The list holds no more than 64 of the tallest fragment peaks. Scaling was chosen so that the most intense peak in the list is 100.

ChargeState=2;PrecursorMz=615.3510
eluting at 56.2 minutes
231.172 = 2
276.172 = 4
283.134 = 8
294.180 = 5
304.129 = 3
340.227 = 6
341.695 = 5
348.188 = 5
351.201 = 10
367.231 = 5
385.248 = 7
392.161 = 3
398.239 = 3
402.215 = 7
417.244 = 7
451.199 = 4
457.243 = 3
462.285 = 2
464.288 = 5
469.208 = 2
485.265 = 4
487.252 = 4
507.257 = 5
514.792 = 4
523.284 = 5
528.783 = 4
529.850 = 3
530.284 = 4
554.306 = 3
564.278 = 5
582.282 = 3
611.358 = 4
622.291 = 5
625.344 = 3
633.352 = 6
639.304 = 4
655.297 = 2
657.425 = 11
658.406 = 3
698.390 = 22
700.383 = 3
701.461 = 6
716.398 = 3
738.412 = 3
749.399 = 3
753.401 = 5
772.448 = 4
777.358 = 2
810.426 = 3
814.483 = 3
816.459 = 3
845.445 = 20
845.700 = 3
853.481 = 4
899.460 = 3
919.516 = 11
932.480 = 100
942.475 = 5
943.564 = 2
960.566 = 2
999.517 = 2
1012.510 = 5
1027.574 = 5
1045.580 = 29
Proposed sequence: AILSFSFIGFK 0.99
Formula: C62H92N12O14
Precursor error: +1.5 ppm
Intensity explained: 52%
Bonds covered: 8 of 10
Source protein: TonB-linked outer membrane protein, SusC/RagA family (SAMN05444388_103166, A0A1M5KPX7)
Organism: Flavobacterium johnsoniae
Peak annotations:
y8: 932.48
y9: 1045.58
y6: 698.39
y7: 845.45
y3: 351.20
b4: 385.25
y9++: 523.28
y9-H2O: 1027.57
y4: 464.29
b4-H2O: 367.23
y2: 294.18
y5: 611.36
y2-H2O: 276.17
int(SFSF): 469.21

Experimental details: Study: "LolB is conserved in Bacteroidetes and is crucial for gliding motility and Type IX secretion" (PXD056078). Taxonomy: Flavobacterium johnsoniae. The proteins were cleaved with trypsin. Tandem mass spectra were obtained on timsTOF Pro.